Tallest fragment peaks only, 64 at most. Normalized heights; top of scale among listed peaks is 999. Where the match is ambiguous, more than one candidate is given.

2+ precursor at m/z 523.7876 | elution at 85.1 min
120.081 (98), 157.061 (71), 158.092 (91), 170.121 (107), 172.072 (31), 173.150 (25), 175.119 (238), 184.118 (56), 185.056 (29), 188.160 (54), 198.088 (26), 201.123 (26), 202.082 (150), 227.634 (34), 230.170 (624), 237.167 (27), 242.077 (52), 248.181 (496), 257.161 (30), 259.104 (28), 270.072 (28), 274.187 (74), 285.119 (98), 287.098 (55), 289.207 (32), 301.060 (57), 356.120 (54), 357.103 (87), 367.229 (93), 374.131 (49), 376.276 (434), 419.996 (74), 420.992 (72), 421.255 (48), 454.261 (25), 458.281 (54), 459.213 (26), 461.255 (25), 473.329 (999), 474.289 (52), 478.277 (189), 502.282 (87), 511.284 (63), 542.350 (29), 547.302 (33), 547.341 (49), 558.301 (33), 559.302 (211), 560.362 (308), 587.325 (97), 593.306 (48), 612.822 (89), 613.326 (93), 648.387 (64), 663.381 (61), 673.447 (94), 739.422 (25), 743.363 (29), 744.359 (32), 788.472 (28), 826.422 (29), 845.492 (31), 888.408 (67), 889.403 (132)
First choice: SNGDLSPK[+229.1629] (confidence 0.99)
Modifications: a TMT 6/10/11-plex tag on K8; Formula: C41[13C]4H76N11[15N]O16; Precursor mass error: -0.0 ppm; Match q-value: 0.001; Protein: MARCKS-related protein (MARCKSL1, P49006); Neutral mass: 1045.561 Da; Order not shown by the fragments: S1-N2
Fragment annotation:
120.081 98 ?
157.061 71 ?
158.092 91 ?
170.121 107 ?
172.072 31 ?
173.150 25 ?
175.119 238 ?
184.118 56 ?
185.056 29 b(2)-NH3
188.160 54 ?
198.088 26 ?
201.123 26 ?
202.082 150 b(2)
227.634 34 ?
230.170 624 intact tag
237.167 27 ?
242.077 52 b(3)-NH3
248.181 496 ?
257.161 30 ?
259.104 28 b(3)
270.072 28 ?
274.187 74 ?
285.119 98 ?
287.098 55 int. NGD
289.207 32 ?
301.060 57 ?
356.120 54 b(4)-H2O
357.103 87 b(4)-NH3
367.229 93 ?
374.131 49 b(4)
376.276 434 y(1)
419.996 74 ?
420.992 72 ?
421.255 48 ?
454.261 25 ?
458.281 54 ?
459.213 26 ?
461.255 25 ?
473.329 999 y(2)
474.289 52 ?
478.277 189 ?
502.282 87 ?
511.284 63 ?
542.350 29 y(3)-H2O
547.302 33 ?
547.341 49 ?
558.301 33 ?
559.302 211 ?
560.362 308 y(3)
587.325 97 ?
593.306 48 ?
612.822 89 ?
613.326 93 ?
648.387 64 ?
663.381 61 ?
673.447 94 y(4)
739.422 25 ?
743.363 29 ?
744.359 32 ?
788.472 28 y(5)
826.422 29 ?
845.492 31 y(6)
888.408 67 ?
889.403 132 ?

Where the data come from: Organism(s): Homo sapiens. The sample: material: lung tissue; clinical group: never-smoker lung adenocarcinoma without EGFR or ALK alteration; extract: tryptic peptides, high-pH reversed-phase fraction, global proteome; fraction: 13. Proteins were proteolysed with trypsin. Instrument and fragmentation method: Q Exactive, HCD.